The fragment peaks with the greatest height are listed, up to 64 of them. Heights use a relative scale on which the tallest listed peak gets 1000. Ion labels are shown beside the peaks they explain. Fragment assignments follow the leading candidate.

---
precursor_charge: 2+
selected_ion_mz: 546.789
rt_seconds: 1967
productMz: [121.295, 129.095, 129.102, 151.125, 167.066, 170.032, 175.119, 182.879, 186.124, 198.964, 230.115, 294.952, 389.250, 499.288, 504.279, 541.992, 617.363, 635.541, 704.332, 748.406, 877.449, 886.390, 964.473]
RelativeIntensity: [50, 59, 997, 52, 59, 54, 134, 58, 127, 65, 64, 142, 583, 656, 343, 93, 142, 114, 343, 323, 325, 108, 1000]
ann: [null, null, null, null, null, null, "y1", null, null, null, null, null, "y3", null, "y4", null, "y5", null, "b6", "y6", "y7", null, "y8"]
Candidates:
#1 KSEMIDITR, 0.99
Modified residues: none | Chemical formula: C45H81N13O16S | Calculated mass: 1091.5645 Da | Explained intensity: 54% | Protein: Chondroitin sulfate N-acetylgalactosaminyltransferase 2 (CSGALNACT2, Q8N6G5) | Order not fixed by the main ion series: I7-T8

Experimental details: Sample species: Homo sapiens. The experiment used HCD for fragmentation.